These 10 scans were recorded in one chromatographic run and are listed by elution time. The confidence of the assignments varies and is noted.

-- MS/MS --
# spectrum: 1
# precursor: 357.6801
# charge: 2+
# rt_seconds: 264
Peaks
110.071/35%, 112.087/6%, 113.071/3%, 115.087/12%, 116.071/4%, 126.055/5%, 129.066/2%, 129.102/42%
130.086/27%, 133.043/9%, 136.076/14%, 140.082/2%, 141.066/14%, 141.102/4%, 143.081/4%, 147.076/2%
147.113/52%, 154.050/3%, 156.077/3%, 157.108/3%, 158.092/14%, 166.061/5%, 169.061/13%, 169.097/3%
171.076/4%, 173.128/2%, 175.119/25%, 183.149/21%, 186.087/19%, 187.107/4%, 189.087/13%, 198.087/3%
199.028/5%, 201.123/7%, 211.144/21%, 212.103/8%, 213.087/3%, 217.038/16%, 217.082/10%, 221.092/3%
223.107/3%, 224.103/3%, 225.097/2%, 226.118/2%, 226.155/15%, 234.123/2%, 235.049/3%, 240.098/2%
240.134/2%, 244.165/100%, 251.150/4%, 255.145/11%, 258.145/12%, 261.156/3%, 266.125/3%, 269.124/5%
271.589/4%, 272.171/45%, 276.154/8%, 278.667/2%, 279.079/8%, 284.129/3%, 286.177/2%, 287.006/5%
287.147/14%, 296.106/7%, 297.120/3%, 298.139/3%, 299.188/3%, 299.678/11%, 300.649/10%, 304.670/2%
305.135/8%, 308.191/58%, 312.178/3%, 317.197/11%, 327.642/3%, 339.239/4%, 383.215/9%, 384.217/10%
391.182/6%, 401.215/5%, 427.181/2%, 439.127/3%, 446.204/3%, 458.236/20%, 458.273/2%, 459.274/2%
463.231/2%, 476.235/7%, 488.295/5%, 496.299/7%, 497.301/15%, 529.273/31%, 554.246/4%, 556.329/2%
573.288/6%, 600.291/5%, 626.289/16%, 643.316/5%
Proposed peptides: {"ANAGEPR": "firm, 99%"}
Explained intensity: 22%
Backbone bonds with an ion: 6 of 6
From protein: Sodium/potassium-transporting ATPase subunit alpha-1 (ATP1A1, Q08DA1)
Annotation: 112.087: immonium R-NH3 | 157.108: y1-H2O+ | 158.092: a2+ | 169.061: b2-NH3+ | 175.119: y1+ | 186.087: b2+ | 240.098: b3-NH3+ | 255.145: y2-NH3+ | 272.171: y2+ | 297.120: b4-NH3+ | 401.215: y3+ | 458.236: y4+ | 529.273: y5+ | 626.289: y6-NH3+ | 643.316: y6+

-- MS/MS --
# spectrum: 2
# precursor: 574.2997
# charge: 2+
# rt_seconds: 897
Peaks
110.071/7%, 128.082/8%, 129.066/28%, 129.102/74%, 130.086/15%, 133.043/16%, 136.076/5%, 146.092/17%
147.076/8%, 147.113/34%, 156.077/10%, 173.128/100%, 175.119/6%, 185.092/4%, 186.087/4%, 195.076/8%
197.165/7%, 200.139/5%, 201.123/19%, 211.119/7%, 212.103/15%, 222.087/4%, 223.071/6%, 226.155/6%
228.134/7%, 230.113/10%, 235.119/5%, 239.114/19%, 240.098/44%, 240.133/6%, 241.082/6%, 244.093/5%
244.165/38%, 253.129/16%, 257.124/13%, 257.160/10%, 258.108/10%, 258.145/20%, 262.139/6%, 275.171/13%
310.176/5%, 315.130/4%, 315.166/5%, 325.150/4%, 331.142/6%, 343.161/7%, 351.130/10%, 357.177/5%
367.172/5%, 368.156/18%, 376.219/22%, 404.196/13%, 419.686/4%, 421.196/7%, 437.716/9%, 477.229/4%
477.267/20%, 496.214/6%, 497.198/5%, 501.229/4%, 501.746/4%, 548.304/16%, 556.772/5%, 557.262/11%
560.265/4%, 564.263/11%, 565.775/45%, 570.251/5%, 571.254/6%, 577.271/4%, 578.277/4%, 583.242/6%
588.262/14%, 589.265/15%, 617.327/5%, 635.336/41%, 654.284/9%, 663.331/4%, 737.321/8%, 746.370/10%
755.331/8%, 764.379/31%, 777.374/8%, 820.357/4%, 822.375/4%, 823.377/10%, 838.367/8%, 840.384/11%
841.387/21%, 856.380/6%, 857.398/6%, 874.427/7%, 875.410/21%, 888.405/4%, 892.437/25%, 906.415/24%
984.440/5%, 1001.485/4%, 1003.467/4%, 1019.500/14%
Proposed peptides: {"KIENVSSQDK": "good, 90%"}
Explained intensity: 16%
Backbone bonds with an ion: 8 of 9
From protein: Neural cell adhesion molecule L1-like protein (CHL1, A0A3Q1NDP4)
Annotation: 129.102: y1-H2O+ | 130.086: y1-NH3+ | 147.113: y1+ | 262.139: y2+ | 477.229: y4+ | 564.263: y5+ | 663.331: y6+ | 777.374: y7+ | 888.405: y8-H2O+ | 906.415: y8+ | 1001.485: b9+ | 1019.500: y9+

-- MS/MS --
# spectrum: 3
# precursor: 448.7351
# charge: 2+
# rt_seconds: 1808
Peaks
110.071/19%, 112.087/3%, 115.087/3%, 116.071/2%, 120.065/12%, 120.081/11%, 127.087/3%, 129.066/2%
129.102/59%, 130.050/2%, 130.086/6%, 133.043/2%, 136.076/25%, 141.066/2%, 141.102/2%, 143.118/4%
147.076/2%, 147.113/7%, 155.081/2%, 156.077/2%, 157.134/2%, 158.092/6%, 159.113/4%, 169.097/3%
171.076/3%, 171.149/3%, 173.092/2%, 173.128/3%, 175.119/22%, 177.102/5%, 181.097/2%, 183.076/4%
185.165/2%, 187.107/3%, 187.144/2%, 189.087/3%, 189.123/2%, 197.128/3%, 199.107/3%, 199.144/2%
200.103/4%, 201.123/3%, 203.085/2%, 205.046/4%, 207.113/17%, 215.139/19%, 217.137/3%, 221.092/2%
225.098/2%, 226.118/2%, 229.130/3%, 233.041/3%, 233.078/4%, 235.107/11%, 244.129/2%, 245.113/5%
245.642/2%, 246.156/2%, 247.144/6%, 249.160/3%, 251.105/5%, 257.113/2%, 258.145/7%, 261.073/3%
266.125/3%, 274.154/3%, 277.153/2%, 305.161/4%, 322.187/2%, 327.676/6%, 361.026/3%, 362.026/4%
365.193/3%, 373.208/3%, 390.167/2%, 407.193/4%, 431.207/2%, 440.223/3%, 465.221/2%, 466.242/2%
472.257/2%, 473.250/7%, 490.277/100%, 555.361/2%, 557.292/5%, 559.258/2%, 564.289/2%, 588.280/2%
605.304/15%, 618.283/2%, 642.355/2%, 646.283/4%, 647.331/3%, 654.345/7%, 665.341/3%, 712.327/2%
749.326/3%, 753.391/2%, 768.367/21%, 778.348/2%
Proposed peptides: {"KYDPAFR": "firm, 98%"}
Explained intensity: 38%
Backbone bonds with an ion: 5 of 6
From protein: Choline transporter-like protein 2 (SLC44A2, A5D7H3)
Annotation: 112.087: immonium R-NH3 | 120.081: immonium F | 136.076: immonium Y | 158.092: y1-NH3+ | 175.119: y1+ | 245.642: y4++ | 274.154: b2-H2O+ | 305.161: y2-NH3+ | 322.187: y2+ | 390.167: b3-NH3+ | 407.193: b3+ | 440.223: precursor-NH3++ | 473.250: y4-NH3+ | 490.277: y4+ | 588.280: y5-NH3+ | 605.304: y5+ | 768.367: y6+

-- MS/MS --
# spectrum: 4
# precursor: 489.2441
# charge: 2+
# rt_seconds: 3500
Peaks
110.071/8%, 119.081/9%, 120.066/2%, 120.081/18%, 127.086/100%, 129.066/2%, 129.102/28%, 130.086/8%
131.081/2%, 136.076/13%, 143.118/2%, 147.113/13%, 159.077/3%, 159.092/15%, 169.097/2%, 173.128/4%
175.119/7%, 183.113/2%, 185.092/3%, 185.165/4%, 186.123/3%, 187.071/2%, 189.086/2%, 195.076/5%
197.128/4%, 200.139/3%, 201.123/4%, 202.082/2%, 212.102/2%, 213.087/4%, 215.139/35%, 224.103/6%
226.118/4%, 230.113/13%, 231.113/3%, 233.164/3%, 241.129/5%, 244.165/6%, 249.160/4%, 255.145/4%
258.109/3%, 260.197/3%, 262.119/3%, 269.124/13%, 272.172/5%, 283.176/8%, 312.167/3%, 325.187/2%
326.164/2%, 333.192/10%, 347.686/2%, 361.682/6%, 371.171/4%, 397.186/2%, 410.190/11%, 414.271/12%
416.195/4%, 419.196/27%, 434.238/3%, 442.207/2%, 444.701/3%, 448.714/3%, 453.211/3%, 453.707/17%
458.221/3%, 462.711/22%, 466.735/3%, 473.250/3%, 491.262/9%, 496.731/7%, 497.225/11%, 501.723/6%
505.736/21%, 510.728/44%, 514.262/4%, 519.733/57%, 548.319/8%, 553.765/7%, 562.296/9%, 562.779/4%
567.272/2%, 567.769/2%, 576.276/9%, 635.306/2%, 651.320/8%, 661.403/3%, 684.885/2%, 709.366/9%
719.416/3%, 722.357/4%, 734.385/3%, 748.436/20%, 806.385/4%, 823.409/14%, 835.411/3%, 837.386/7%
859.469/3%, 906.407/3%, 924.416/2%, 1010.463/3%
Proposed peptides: {"(+57.02)-PNFAGTWK": "fair, 75%", "something unlisted": "speculative, 25%"}
Annotation: 120.081: immonium F | 127.086: a1+ | 129.102: y1-H2O+ | 130.086: y1-NH3+ | 147.113: y1+ | 159.092: immonium W | 212.102: internal-AGT-H2O | 230.113: internal-AGT | 241.129: a2+ | 269.124: b2+ | 333.192: y2+ | 416.195: b3+ | 434.238: y3+ | 473.250: y4-H2O+ | 491.262: y4+ | 562.296: y5+ | 709.366: y6+ | 806.385: y7-NH3+ | 823.409: y7+

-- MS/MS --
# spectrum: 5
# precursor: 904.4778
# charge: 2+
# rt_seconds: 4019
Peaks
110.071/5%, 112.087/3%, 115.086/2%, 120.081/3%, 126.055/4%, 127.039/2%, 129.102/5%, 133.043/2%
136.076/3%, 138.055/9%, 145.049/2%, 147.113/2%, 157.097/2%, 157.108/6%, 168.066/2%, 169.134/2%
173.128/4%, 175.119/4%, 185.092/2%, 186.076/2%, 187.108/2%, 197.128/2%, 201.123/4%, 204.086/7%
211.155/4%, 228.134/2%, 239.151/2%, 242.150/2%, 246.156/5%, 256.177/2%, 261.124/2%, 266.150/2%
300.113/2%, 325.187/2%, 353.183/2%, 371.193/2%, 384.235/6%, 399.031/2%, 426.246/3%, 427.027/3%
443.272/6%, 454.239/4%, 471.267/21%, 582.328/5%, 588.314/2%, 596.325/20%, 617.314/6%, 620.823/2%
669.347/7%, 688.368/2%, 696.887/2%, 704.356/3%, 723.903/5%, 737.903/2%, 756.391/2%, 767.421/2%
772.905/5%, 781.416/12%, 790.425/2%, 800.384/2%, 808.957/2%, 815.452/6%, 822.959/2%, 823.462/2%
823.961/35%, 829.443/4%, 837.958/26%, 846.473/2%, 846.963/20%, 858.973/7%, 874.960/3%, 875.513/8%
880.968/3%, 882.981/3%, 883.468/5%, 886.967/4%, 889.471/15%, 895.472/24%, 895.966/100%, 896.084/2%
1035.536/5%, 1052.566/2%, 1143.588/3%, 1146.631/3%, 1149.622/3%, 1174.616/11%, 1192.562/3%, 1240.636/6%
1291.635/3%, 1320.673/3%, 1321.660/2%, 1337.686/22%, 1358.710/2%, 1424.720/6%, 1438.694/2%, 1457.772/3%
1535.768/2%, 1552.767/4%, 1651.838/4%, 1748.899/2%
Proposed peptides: {"RVQSPPPLC(+57.02)RPSVSID": "firm, 99%"}
Explained intensity: 60%
Backbone bonds with an ion: 13 of 15
From protein: Retinal guanylyl cyclase 1 (GUCY2D, P55203)
Annotation: 112.087: immonium R-NH3 | 133.043: immonium C(cam) | 157.097: internal-SP-CO | 173.128: internal-SI-CO | 185.092: internal-SP | 187.108: internal-SV | 201.123: internal-SI | 228.134: internal-VQ | 239.151: b2-NH3+ | 256.177: b2+ | 371.193: internal-PSVS | 384.235: b3+ | 443.272: a4+ | 454.239: b4-NH3+ | 471.267: b4+ | 596.325: b10++ | 617.314: y6+ | 620.823: y11++ | 669.347: y12++ | 688.368: b12++ | 704.356: y13-NH3++ | 737.903: b13++ | 756.391: y7-NH3+ | 772.905: b14-NH3++ | 781.416: b14++ | 829.443: b15-NH3++ | 837.958: b15++ | 875.513: b8+ | 895.472: precursor-H2O++ | 895.966: precursor-NH3++ | 1035.536: b9+ | 1143.588: y10+ | 1174.616: b10-NH3+ | 1240.636: y11+ | 1320.673: y12-NH3+ | 1337.686: y12+ | 1358.710: b12-NH3+ | 1424.720: y13+ | 1457.772: b13-NH3+ | 1535.768: y14-NH3+ | 1552.767: y14+ | 1651.838: y15+

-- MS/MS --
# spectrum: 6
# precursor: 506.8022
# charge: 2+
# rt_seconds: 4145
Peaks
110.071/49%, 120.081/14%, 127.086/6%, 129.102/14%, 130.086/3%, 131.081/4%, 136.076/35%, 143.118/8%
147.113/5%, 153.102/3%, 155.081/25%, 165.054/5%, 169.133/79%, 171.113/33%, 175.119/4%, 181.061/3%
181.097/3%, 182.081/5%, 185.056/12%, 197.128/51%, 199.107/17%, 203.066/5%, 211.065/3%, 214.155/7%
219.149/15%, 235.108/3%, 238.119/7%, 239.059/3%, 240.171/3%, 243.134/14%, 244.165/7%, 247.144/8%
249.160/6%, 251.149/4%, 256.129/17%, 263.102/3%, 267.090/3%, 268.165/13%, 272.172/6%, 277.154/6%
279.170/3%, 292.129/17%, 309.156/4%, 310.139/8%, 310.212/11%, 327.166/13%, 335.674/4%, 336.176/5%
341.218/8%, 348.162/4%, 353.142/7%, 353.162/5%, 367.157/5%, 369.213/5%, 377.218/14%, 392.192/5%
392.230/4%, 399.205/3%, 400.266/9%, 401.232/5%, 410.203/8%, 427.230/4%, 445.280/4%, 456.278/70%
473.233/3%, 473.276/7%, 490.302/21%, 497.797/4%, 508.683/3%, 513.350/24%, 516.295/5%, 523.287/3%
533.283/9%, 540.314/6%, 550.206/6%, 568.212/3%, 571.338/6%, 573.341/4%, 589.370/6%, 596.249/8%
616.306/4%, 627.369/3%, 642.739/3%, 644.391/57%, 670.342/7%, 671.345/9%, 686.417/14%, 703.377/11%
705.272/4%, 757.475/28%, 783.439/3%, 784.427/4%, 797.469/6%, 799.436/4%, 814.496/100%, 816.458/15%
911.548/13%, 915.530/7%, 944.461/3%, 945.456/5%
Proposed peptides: {"TPGLMIRPK": "firm, 99%"}
Explained intensity: 39%
Backbone bonds with an ion: 8 of 8
From protein: Sodium/potassium-transporting ATPase subunit beta-2 (ATP1B2, Q28030)
Annotation: 129.102: y1-H2O+ | 130.086: y1-NH3+ | 147.113: y1+ | 171.113: a2+ | 181.097: b2-H2O+ | 199.107: b2+ | 238.119: b3-H2O+ | 244.165: y2+ | 256.129: b3+ | 268.165: internal-PGL | 341.218: a4+ | 369.213: b4+ | 399.205: internal-PGLM | 400.266: y3+ | 401.232: internal-MIR | 456.278: y8++ | 497.797: precursor-H2O++ | 513.350: y4+ | 627.369: y5-NH3+ | 644.391: y5+ | 757.475: y6+ | 797.469: y7-NH3+ | 814.496: y7+ | 911.548: y8+

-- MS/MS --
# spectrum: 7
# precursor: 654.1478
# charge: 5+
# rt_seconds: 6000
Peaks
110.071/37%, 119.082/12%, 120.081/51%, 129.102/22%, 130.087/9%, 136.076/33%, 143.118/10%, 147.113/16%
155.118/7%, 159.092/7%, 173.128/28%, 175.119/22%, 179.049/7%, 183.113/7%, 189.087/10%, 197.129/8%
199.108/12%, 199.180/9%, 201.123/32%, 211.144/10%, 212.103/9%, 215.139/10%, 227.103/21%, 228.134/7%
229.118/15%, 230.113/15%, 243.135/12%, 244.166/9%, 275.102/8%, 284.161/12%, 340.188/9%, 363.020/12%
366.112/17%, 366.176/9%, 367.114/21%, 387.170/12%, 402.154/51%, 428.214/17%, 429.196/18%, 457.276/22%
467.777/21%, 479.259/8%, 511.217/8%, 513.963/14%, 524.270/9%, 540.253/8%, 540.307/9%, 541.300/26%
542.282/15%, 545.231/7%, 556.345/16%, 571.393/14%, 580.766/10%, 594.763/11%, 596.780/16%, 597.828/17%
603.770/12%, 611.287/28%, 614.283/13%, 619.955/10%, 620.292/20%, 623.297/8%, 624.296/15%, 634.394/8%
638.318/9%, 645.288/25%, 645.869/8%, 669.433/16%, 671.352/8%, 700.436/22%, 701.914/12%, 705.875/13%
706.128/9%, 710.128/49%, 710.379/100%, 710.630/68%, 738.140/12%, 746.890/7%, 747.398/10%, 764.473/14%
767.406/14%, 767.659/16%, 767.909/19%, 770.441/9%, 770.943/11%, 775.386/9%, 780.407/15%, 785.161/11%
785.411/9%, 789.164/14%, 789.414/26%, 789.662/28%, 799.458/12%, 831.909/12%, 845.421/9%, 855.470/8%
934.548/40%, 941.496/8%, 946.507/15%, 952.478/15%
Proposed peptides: {"LSTQPGREEGTSLELEHLNLQPHEGLLLR": "good, 90%"}
Explained intensity: 18%
Backbone bonds with an ion: 8 of 28
From protein: SLC3A2 protein (SLC3A2, Q08DL0)
Annotation: 110.071: immonium H | 173.128: a2+ | 175.119: y1+ | 183.113: b2-H2O+ | 201.123: b2+ | 284.161: b3-H2O+ | 467.777: y8++ | 513.963: y13+++ | 571.393: y5+ | 700.436: y6+ | 701.914: y12++ | 770.441: y13++ | 770.943: y13++ 13C | 934.548: y8+ | 946.507: y25+++

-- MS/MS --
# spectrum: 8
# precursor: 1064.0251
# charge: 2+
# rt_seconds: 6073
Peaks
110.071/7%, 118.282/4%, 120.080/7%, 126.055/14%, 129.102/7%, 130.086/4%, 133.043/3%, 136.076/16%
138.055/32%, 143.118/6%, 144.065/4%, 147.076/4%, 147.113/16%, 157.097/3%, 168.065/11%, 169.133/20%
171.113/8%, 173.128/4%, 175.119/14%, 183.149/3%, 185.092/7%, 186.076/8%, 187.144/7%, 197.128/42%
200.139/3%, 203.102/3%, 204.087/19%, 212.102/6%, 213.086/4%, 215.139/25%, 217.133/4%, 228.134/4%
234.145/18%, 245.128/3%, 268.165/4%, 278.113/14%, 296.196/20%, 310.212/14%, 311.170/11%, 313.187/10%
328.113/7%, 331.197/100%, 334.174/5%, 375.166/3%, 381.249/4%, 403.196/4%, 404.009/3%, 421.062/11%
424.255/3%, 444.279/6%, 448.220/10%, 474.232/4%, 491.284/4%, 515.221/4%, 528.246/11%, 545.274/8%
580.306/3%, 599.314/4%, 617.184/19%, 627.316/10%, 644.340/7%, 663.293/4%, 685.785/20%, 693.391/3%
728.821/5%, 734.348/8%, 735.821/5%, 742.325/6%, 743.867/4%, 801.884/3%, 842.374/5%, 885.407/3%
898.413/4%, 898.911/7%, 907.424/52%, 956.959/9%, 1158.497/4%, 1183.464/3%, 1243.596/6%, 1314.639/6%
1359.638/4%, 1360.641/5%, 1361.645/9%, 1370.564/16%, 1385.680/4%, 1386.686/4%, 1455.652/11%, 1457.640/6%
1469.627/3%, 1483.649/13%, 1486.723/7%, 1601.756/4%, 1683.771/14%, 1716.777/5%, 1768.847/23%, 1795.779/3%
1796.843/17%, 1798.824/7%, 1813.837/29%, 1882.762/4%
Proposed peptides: no peptide assigned

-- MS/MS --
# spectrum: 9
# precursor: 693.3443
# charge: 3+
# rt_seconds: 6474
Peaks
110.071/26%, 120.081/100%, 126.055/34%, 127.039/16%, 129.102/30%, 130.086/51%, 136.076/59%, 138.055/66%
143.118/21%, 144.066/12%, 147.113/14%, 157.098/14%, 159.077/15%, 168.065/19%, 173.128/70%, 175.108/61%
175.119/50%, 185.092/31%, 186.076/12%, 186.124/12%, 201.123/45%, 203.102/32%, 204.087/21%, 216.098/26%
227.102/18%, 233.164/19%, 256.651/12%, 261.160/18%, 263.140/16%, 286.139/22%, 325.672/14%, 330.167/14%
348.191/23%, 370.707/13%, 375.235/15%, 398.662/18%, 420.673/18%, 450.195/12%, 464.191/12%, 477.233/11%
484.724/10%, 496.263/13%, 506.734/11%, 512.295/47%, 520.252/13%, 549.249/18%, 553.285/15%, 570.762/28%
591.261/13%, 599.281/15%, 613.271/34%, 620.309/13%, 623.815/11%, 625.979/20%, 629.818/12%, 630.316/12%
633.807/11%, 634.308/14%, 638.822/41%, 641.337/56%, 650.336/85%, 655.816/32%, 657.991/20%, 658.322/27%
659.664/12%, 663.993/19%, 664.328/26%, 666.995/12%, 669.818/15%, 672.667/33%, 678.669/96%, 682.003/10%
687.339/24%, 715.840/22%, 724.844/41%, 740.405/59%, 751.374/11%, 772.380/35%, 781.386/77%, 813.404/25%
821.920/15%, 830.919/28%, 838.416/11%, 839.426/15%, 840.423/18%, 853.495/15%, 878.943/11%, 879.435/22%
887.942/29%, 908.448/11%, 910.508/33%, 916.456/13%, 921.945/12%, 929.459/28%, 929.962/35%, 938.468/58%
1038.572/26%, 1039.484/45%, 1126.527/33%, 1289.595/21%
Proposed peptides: {"TTTNVLGDSLGAGIVEHLSR, carrying a calcium ion in place of two protons (+37.947 Da) at an undetermined site": "good, 90%"}
From protein: Excitatory amino acid transporter 1 (SLC1A3, P46411)
Annotation: 110.071: immonium H | 175.108: a2+ | 175.119: y1+ | 185.092: b2-H2O+ | 203.102: b2+ | 256.651: y4++ | 286.139: b3-H2O+ | 370.707: y6++ | 375.235: y3+ | 512.295: y4+ | 625.979: y18+++ | 641.337: y5+ | 659.664: y19+++ | 687.339: precursor-H2O+++ | 715.840: y14-H2O++ | 724.844: y14++ | 740.405: y6+ | 772.380: y15-H2O++ | 781.386: y15++ | 821.920: y16-H2O++ | 830.919: y16++ | 853.495: y7+ | 878.943: y17-H2O++ | 879.435: y17-NH3++ | 887.942: y17++ | 910.508: y8+ | 929.459: y18-H2O++ | 929.962: y18-H2O++ 13C | 938.468: y18++ | 1038.572: y10+

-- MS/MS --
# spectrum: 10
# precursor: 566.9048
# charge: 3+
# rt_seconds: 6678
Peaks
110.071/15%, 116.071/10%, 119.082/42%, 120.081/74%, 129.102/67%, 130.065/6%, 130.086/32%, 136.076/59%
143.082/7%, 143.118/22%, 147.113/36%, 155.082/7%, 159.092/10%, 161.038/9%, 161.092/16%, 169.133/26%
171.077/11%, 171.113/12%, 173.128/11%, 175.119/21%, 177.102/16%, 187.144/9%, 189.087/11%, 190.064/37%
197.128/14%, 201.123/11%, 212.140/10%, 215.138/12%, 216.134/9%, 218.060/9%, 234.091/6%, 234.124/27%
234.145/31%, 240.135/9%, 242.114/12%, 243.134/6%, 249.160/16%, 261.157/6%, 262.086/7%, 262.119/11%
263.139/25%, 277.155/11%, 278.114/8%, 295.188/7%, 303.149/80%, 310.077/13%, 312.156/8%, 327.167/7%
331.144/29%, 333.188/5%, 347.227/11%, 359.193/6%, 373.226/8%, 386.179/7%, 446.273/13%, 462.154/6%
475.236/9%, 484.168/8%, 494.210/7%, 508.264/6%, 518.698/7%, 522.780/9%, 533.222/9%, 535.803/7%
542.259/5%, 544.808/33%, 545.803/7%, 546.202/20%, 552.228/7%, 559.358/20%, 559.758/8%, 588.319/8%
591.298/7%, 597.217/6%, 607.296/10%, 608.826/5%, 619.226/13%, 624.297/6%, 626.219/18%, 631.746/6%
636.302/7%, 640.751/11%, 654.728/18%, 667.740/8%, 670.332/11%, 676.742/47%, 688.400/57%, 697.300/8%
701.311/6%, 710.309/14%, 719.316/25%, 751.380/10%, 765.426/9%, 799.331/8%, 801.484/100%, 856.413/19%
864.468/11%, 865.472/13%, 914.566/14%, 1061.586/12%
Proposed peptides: {"TC(+57.02)GFDFTGAIEDISK + a calcium ion in place of two protons (+37.947 Da) (site open)": "tentative, 40%", "something unlisted": "tentative, 60%"}
Annotation: 120.081: immonium F | 129.102: y1-H2O+ | 130.086: y1-NH3+ | 147.113: y1+ | 216.134: y2-H2O+ | 234.091: a2+ | 234.145: y2+ | 262.086: b2+ | 347.227: y3+ | 533.222: y14+++ | 591.298: y5+ | 710.309: y13-H2O++ | 719.316: y13++ | 799.331: y14++

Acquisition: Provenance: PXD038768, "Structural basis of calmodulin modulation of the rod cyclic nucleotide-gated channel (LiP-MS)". Species: Bos taurus. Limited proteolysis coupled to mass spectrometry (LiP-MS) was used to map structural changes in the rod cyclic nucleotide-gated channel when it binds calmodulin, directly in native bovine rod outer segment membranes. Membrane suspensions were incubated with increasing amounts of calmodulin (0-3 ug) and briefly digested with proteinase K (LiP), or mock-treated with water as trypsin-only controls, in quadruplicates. The sample: material: rod outer segment membranes. Digestion: trypsin. Acquired on Orbitrap Exploris 480 with HCD.